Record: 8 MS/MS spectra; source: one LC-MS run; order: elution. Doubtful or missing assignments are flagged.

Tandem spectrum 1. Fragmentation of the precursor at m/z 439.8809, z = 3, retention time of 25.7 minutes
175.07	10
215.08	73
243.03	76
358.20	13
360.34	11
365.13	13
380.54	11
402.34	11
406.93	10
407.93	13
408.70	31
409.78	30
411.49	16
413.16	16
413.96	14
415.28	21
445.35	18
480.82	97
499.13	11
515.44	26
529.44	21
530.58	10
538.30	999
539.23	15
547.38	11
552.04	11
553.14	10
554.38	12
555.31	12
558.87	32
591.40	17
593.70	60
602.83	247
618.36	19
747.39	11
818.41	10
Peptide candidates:
1) LEDAAAEAS[Formyl]KER, probability 85%
Peak identities:
175.07	10	n/a
215.08	73	n/a
243.03	76	b2
358.20	13	n/a
360.34	11	n/a
365.13	13	n/a
380.54	11	n/a
402.34	11	n/a
406.93	10	n/a
407.93	13	n/a
408.70	31	n/a
409.78	30	n/a
411.49	16	n/a
413.16	16	n/a
413.96	14	n/a
415.28	21	y3-NH3
445.35	18	n/a
480.82	97	y9^2
499.13	11	n/a
515.44	26	n/a
529.44	21	n/a
530.58	10	n/a
538.30	999	y10^2
539.23	15	n/a
547.38	11	n/a
552.04	11	n/a
553.14	10	n/a
554.38	12	n/a
555.31	12	n/a
558.87	32	n/a
591.40	17	n/a
593.70	60	y11-H2O^2
602.83	247	y11^2
618.36	19	n/a
747.39	11	n/a
818.41	10	n/a

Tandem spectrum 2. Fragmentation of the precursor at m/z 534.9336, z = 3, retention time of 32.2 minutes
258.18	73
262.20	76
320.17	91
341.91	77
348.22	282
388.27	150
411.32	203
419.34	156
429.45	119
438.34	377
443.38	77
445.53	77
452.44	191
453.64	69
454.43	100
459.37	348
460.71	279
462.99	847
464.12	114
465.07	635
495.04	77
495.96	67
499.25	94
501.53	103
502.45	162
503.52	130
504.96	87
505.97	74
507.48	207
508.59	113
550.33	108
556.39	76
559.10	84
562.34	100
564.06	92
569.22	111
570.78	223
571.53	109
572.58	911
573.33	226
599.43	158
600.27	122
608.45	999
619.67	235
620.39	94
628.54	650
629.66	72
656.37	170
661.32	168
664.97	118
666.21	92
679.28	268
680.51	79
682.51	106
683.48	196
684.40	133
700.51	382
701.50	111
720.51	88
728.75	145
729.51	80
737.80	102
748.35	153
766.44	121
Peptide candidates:
1) E[Dehydrated]VHDSESHQLALQK, probability 50%
2) EVHD[Dehydrated]SESHQLALQK, probability 30%
Localization is not certain.
Peak identities, taking the likeliest candidate:
258.18	73	y2-NH3
262.20	76	n/a
320.17	91	a3
341.91	77	n/a
348.22	282	b3
388.27	150	y3
411.32	203	n/a
419.34	156	y7^2 or y11^3
429.45	119	n/a
438.34	377	n/a
443.38	77	b8-H2O^2
445.53	77	n/a
452.44	191	b8^2
453.64	69	n/a
454.43	100	n/a
459.37	348	y4
460.71	279	n/a
462.99	847	y8^2
464.12	114	n/a
465.07	635	y12^3
495.04	77	n/a
495.96	67	n/a
499.25	94	n/a
501.53	103	n/a
502.45	162	n/a
503.52	130	n/a
504.96	87	n/a
505.97	74	n/a
507.48	207	n/a
508.59	113	n/a
550.33	108	b5
556.39	76	n/a
559.10	84	n/a
562.34	100	n/a
564.06	92	n/a
569.22	111	n/a
570.78	223	y10^2
571.53	109	n/a
572.58	911	y5 or b10^2
573.33	226	n/a
599.43	158	n/a
600.27	122	n/a
608.45	999	b11^2
619.67	235	n/a
620.39	94	n/a
628.54	650	y11^2
629.66	72	n/a
656.37	170	n/a
661.32	168	b6-H2O
664.97	118	b12^2
666.21	92	n/a
679.28	268	b6
680.51	79	n/a
682.51	106	y6-H2O
683.48	196	y6-NH3
684.40	133	n/a
700.51	382	y6
701.50	111	y6 iso1
720.51	88	n/a
728.75	145	n/a
729.51	80	n/a
737.80	102	n/a
748.35	153	b7-H2O
766.44	121	b7

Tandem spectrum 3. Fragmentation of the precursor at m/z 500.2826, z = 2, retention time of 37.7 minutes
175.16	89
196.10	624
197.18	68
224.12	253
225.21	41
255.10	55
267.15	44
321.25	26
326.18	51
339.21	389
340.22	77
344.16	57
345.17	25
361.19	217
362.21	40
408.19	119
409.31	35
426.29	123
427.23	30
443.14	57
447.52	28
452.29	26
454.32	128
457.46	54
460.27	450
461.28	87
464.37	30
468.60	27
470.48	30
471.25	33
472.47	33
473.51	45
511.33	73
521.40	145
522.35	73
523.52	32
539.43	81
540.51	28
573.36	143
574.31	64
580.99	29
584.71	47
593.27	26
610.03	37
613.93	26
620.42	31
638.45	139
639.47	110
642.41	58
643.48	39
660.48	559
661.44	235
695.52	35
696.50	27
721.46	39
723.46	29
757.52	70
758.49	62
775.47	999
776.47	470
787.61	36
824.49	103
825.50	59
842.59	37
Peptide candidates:
1) LQLANK[Formyl]ER, probability 65%
2) DPTLIERR, probability 15%
The fragments do not clearly separate these candidates.
Peak identities, taking the likeliest candidate:
175.16	89	y1
196.10	624	n/a
197.18	68	n/a
224.12	253	b2-H2O
225.21	41	n/a
255.10	55	n/a
267.15	44	n/a
321.25	26	n/a
326.18	51	n/a
339.21	389	n/a
340.22	77	n/a
344.16	57	n/a
345.17	25	n/a
361.19	217	n/a
362.21	40	n/a
408.19	119	b4-H2O
409.31	35	n/a
426.29	123	b4
427.23	30	b4 iso1
443.14	57	n/a
447.52	28	n/a
452.29	26	n/a
454.32	128	n/a
457.46	54	n/a
460.27	450	y3
461.28	87	y3 iso1
464.37	30	n/a
468.60	27	n/a
470.48	30	n/a
471.25	33	n/a
472.47	33	n/a
473.51	45	n/a
511.33	73	n/a
521.40	145	n/a
522.35	73	n/a
523.52	32	n/a
539.43	81	n/a
540.51	28	n/a
573.36	143	n/a
574.31	64	n/a
580.99	29	n/a
584.71	47	n/a
593.27	26	n/a
610.03	37	n/a
613.93	26	n/a
620.42	31	n/a
638.45	139	n/a
639.47	110	n/a
642.41	58	n/a
643.48	39	n/a
660.48	559	n/a
661.44	235	n/a
695.52	35	n/a
696.50	27	n/a
721.46	39	n/a
723.46	29	n/a
757.52	70	n/a
758.49	62	n/a
775.47	999	n/a
776.47	470	n/a
787.61	36	n/a
824.49	103	n/a
825.50	59	n/a
842.59	37	n/a

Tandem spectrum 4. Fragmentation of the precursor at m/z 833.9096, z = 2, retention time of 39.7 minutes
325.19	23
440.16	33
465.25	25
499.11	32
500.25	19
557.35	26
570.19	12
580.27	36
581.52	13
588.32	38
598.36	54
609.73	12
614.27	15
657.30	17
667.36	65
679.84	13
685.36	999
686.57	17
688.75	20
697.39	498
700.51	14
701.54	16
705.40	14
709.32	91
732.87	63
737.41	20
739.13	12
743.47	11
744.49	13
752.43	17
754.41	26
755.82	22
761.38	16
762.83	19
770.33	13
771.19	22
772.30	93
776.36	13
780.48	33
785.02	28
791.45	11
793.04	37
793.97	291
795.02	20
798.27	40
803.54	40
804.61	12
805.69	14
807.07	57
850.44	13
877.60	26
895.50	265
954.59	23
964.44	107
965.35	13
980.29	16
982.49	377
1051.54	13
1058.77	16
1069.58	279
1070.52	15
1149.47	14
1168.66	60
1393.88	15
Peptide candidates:
1) DSAPQVC[Propionamide]PIPPEQSK, probability 90%
Peak identities:
325.19	23	n/a
440.16	33	n/a
465.25	25	n/a
499.11	32	b5
500.25	19	n/a
557.35	26	n/a
570.19	12	n/a
580.27	36	b6-H2O
581.52	13	n/a
588.32	38	y5
598.36	54	b6
609.73	12	n/a
614.27	15	n/a
657.30	17	n/a
667.36	65	y6-H2O
679.84	13	n/a
685.36	999	y6
686.57	17	n/a
688.75	20	n/a
697.39	498	y12^2
700.51	14	n/a
701.54	16	n/a
705.40	14	n/a
709.32	91	n/a
732.87	63	y13^2
737.41	20	n/a
739.13	12	n/a
743.47	11	n/a
744.49	13	n/a
752.43	17	n/a
754.41	26	b7-H2O
755.82	22	n/a
761.38	16	n/a
762.83	19	n/a
770.33	13	n/a
771.19	22	n/a
772.30	93	b7
776.36	13	n/a
780.48	33	y7-H2O
785.02	28	n/a
791.45	11	n/a
793.04	37	n/a
793.97	291	n/a
795.02	20	n/a
798.27	40	n/a
803.54	40	n/a
804.61	12	n/a
805.69	14	n/a
807.07	57	n/a
850.44	13	n/a
877.60	26	y8-H2O
895.50	265	y8
954.59	23	n/a
964.44	107	b9-H2O
965.35	13	b9-H2O iso1
980.29	16	n/a
982.49	377	b9
1051.54	13	n/a
1058.77	16	n/a
1069.58	279	y9
1070.52	15	y9 iso1
1149.47	14	n/a
1168.66	60	y10
1393.88	15	n/a

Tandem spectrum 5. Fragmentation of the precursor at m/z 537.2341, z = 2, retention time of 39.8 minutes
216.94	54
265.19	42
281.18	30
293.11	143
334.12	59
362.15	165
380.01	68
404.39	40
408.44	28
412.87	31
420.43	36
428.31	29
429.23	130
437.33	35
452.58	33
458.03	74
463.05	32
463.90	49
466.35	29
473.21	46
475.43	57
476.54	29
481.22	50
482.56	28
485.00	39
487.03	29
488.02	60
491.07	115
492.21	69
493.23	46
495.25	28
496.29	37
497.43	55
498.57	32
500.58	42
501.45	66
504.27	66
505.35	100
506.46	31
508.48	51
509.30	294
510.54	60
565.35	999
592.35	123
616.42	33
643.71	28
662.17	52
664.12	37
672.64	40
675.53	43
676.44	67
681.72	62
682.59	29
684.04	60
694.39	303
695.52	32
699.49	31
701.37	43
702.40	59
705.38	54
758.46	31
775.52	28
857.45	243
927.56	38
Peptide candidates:
1) DTYEPFC[Propionamide]K, probability 70%
Peak identities:
216.94	54	n/a
265.19	42	n/a
281.18	30	n/a
293.11	143	n/a
334.12	59	n/a
362.15	165	b3-H2O
380.01	68	n/a
404.39	40	n/a
408.44	28	n/a
412.87	31	n/a
420.43	36	n/a
428.31	29	n/a
429.23	130	y6^2
437.33	35	n/a
452.58	33	n/a
458.03	74	n/a
463.05	32	n/a
463.90	49	n/a
466.35	29	n/a
473.21	46	n/a
475.43	57	n/a
476.54	29	n/a
481.22	50	n/a
482.56	28	n/a
485.00	39	n/a
487.03	29	n/a
488.02	60	n/a
491.07	115	n/a
492.21	69	n/a
493.23	46	n/a
495.25	28	n/a
496.29	37	n/a
497.43	55	n/a
498.57	32	n/a
500.58	42	n/a
501.45	66	n/a
504.27	66	n/a
505.35	100	n/a
506.46	31	n/a
508.48	51	n/a
509.30	294	b4
510.54	60	n/a
565.35	999	y4
592.35	123	n/a
616.42	33	n/a
643.71	28	n/a
662.17	52	n/a
664.12	37	n/a
672.64	40	n/a
675.53	43	n/a
676.44	67	y5-H2O
681.72	62	n/a
682.59	29	n/a
684.04	60	n/a
694.39	303	y5
695.52	32	y5 iso1
699.49	31	n/a
701.37	43	n/a
702.40	59	n/a
705.38	54	n/a
758.46	31	n/a
775.52	28	n/a
857.45	243	y6
927.56	38	n/a

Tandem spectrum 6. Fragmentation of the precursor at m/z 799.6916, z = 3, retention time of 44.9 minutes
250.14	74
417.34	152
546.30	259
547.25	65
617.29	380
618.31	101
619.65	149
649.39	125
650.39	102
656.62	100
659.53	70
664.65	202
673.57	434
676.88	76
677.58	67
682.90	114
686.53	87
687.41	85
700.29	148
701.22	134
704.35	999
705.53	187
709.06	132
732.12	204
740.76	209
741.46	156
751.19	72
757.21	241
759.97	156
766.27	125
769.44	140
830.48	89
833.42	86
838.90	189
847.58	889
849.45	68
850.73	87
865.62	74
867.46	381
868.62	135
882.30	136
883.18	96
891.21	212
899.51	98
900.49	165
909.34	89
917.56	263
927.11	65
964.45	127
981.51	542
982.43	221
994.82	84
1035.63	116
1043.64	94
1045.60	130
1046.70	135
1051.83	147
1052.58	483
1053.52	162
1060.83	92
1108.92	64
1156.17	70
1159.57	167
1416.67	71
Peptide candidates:
1) NYNKQASE[Dehydrated]QNWANYSAEQNR, probability 50%
2) NYNKQAS[Dehydrated]EQNWANYSAEQNR, probability 30%
Localization is not certain.
Peak identities, taking the likeliest candidate:
250.14	74	a2
417.34	152	y3
546.30	259	y4
547.25	65	y4 iso1
617.29	380	y5
618.31	101	y5 iso1
619.65	149	n/a
649.39	125	n/a
650.39	102	n/a
656.62	100	n/a
659.53	70	n/a
664.65	202	n/a
673.57	434	b11^2
676.88	76	y11^2
677.58	67	n/a
682.90	114	n/a
686.53	87	n/a
687.41	85	n/a
700.29	148	n/a
701.22	134	n/a
704.35	999	y6
705.53	187	y6 iso1
709.06	132	b12^2
732.12	204	n/a
740.76	209	y12^2
741.46	156	n/a
751.19	72	n/a
757.21	241	n/a
759.97	156	n/a
766.27	125	b13^2
769.44	140	n/a
830.48	89	n/a
833.42	86	n/a
838.90	189	n/a
847.58	889	b14^2
849.45	68	y7-H2O
850.73	87	n/a
865.62	74	n/a
867.46	381	y7
868.62	135	y7 iso1
882.30	136	n/a
883.18	96	n/a
891.21	212	b15^2
899.51	98	b8-H2O
900.49	165	b8-NH3
909.34	89	n/a
917.56	263	b8 or b16-H2O^2
927.11	65	n/a
964.45	127	y8-NH3
981.51	542	y8
982.43	221	y8 iso1
994.82	84	n/a
1035.63	116	n/a
1043.64	94	n/a
1045.60	130	b9
1046.70	135	n/a
1051.83	147	n/a
1052.58	483	y9
1053.52	162	y9 iso1
1060.83	92	y18^2
1108.92	64	n/a
1156.17	70	n/a
1159.57	167	b10
1416.67	71	b12

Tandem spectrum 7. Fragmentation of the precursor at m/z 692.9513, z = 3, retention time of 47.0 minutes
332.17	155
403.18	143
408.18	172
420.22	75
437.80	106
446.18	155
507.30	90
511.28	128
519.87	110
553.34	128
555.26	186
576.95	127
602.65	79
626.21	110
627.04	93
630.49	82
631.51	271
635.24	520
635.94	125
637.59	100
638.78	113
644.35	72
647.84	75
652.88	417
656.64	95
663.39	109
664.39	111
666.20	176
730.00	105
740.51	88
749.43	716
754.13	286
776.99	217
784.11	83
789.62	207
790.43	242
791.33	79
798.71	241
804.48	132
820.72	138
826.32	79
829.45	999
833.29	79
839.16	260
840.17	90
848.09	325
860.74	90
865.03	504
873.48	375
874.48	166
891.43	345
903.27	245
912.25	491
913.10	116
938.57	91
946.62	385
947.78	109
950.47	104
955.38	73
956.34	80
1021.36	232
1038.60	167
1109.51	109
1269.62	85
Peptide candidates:
1) QGYAC[Carbamidomethyl]EVC[Carbamidomethyl]AFSC[Carbamidomethyl]HVSC[Propionamide]K, probability 70%
Peak identities:
332.17	155	b3-NH3
403.18	143	n/a
408.18	172	y3
420.22	75	b4
437.80	106	n/a
446.18	155	n/a
507.30	90	y4
511.28	128	n/a
519.87	110	y8^2
553.34	128	n/a
555.26	186	y9^2
576.95	127	n/a
602.65	79	n/a
626.21	110	n/a
627.04	93	n/a
630.49	82	n/a
631.51	271	y15^3
635.24	520	y10^2
635.94	125	n/a
637.59	100	b11^2
638.78	113	n/a
644.35	72	y5
647.84	75	n/a
652.88	417	n/a
656.64	95	n/a
663.39	109	n/a
664.39	111	n/a
666.20	176	n/a
730.00	105	n/a
740.51	88	n/a
749.43	716	y12^2
754.13	286	n/a
776.99	217	b13-H2O^2
784.11	83	n/a
789.62	207	n/a
790.43	242	b7-H2O
791.33	79	n/a
798.71	241	n/a
804.48	132	y6
820.72	138	n/a
826.32	79	b14-H2O^2
829.45	999	y13^2
833.29	79	n/a
839.16	260	n/a
840.17	90	n/a
848.09	325	n/a
860.74	90	n/a
865.03	504	y14^2
873.48	375	n/a
874.48	166	n/a
891.43	345	y7
903.27	245	n/a
912.25	491	n/a
913.10	116	n/a
938.57	91	n/a
946.62	385	y15^2
947.78	109	n/a
950.47	104	n/a
955.38	73	n/a
956.34	80	n/a
1021.36	232	n/a
1038.60	167	y8
1109.51	109	y9
1269.62	85	y10

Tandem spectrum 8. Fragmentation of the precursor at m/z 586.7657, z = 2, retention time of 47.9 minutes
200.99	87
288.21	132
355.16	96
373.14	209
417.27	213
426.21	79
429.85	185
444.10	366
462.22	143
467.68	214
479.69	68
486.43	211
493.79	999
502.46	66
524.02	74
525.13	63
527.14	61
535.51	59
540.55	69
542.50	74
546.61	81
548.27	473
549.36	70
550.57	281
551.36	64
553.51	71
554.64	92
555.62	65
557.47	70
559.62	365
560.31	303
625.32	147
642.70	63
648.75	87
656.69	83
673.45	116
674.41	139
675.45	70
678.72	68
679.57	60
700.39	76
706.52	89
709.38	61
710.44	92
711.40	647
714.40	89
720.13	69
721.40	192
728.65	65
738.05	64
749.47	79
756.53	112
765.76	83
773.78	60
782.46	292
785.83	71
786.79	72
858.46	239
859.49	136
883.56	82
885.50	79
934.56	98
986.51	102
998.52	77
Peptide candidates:
1) [Formyl]-SSSTAYMELR, probability 60%
2) SSS[Formyl]TAYMELR, probability 10%
3) S[Formyl]SSTAYMELR, probability 10%
4) SS[Formyl]STAYMELR, probability 5%
Localization is not certain.
Peak identities, taking the likeliest candidate:
200.99	87	n/a
288.21	132	y2
355.16	96	n/a
373.14	209	b4-H2O
417.27	213	y3
426.21	79	n/a
429.85	185	n/a
444.10	366	n/a
462.22	143	b5
467.68	214	n/a
479.69	68	n/a
486.43	211	n/a
493.79	999	n/a
502.46	66	n/a
524.02	74	n/a
525.13	63	n/a
527.14	61	n/a
535.51	59	n/a
540.55	69	n/a
542.50	74	n/a
546.61	81	n/a
548.27	473	y4
549.36	70	y4 iso1
550.57	281	n/a
551.36	64	n/a
553.51	71	n/a
554.64	92	n/a
555.62	65	n/a
557.47	70	n/a
559.62	365	n/a
560.31	303	n/a
625.32	147	b6
642.70	63	n/a
648.75	87	n/a
656.69	83	n/a
673.45	116	n/a
674.41	139	n/a
675.45	70	n/a
678.72	68	n/a
679.57	60	n/a
700.39	76	n/a
706.52	89	n/a
709.38	61	n/a
710.44	92	n/a
711.40	647	y5
714.40	89	n/a
720.13	69	n/a
721.40	192	n/a
728.65	65	n/a
738.05	64	n/a
749.47	79	n/a
756.53	112	n/a
765.76	83	n/a
773.78	60	n/a
782.46	292	y6
785.83	71	n/a
786.79	72	n/a
858.46	239	n/a
859.49	136	n/a
883.56	82	y7
885.50	79	b8
934.56	98	n/a
986.51	102	n/a
998.52	77	b9

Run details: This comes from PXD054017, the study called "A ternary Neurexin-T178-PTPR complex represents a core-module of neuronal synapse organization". Species in the dataset: Mus musculus and Rattus norvegicus. Brain or neuron membrane fractions solubilized in CL-91, affinity-purified, run briefly on SDS-PAGE, lanes cut in two sections, in-gel trypsin digest; nanoLC C18, acetic acid/acetonitrile gradient, Orbitrap Elite (CID top10) or Q Exactive HF-X (HCD top25), positive mode. Experimental condition: material: brain membrane fraction; treatment: affinity purification with anti-XKR6; method: Orbitrap Elite, CID top10. Proteins were cut into peptides with trypsin. The fragment scans are low resolution (about ±0.5 m/z).